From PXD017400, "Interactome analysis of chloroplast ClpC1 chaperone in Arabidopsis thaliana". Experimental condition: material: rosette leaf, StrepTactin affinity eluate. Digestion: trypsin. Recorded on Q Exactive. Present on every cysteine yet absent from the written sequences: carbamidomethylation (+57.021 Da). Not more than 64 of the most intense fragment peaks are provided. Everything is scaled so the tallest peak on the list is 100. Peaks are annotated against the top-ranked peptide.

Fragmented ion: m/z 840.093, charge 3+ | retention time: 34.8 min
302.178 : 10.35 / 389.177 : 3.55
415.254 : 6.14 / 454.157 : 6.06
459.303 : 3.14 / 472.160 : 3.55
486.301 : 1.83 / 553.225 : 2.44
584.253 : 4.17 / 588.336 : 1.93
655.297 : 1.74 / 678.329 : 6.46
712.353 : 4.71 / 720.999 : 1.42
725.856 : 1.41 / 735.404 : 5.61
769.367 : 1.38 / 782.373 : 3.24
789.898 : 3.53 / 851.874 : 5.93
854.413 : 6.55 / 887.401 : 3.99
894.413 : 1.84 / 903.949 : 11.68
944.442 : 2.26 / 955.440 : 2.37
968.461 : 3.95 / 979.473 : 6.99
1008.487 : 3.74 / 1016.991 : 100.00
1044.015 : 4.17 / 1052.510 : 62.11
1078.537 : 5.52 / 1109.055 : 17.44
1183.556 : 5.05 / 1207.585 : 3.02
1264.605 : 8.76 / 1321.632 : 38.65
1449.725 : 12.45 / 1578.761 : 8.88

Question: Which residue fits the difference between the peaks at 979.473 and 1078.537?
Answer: They sit 99.064 apart, and that matches valine (V) (residue mass 99.068).

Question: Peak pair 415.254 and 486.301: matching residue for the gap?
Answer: With a residue mass of 71.037, alanine (A) matches the gap of 71.047.

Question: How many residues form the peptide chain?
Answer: 23 residues in total.

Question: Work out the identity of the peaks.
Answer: 415.254 -> b4; 486.301 -> b5; 584.253 -> int PEVEE; 588.336 -> y5; 712.353 -> b14-NH3²⁺; 735.404 -> y6; 789.898 -> y14²⁺; 854.413 -> y15²⁺; 903.949 -> y16²⁺; 968.461 -> y17²⁺; 979.473 -> y8; 1008.487 -> y18-NH3²⁺; 1016.991 -> y18²⁺; 1052.510 -> y19²⁺; 1078.537 -> y9; 1109.055 -> y20²⁺; 1207.585 -> y10; 1264.605 -> y11; 1321.632 -> y12; 1449.725 -> y13; 1578.761 -> y14

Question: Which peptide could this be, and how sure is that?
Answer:
* STLIAPEVEEKGGEVEDFEQLAK | very strong, 99%

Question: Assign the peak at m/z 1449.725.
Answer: At m/z 1449.725: y13, corresponding to the last 13 residues (KGGEVEDFEQLAK), charge 1+.